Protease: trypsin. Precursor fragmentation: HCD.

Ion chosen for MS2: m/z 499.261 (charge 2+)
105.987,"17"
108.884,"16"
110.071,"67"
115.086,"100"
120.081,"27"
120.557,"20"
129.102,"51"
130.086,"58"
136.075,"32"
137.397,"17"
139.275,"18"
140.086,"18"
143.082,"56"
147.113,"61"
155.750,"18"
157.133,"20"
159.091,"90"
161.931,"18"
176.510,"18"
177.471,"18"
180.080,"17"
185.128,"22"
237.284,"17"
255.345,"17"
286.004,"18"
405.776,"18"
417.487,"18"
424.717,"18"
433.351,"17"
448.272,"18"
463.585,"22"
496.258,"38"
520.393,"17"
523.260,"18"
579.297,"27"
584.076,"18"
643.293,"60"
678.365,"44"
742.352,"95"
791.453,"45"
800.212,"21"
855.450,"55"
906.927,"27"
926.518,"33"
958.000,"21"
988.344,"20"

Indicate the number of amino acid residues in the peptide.
Residues: 8.

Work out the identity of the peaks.
y1 +K: 147.113
y3 +YW: 496.258
y4 +M[Oxidation]: 643.293
y5 +V: 742.352
y6 +L: 855.450
b2 +AA: 143.082
y1-H2O: 129.102
y1-NH3: 130.086
y4-CH4SO: 579.297
y5-CH4SO: 678.365
a2: 115.086
internal AL-CO: 157.133
internal AL: 185.128
internal LVM[Oxidation]Y: 523.260
Imm-Y: 136.075
Imm-W: 159.091

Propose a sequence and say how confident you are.
AALVM[Oxidation]YWK
Confidence: near certain

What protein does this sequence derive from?
Wolframin (WFS1, O76024), residues 179 to 186.

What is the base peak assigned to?
Identity of m/z 115.086: a2 - the first 2 residues (AA), charge 1+, minus CO.

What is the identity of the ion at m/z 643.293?
The ion at m/z 643.293 is y4, corresponding to the last 4 residues (MYWK), charge 1+.

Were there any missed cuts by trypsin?
Missed cleavages: none.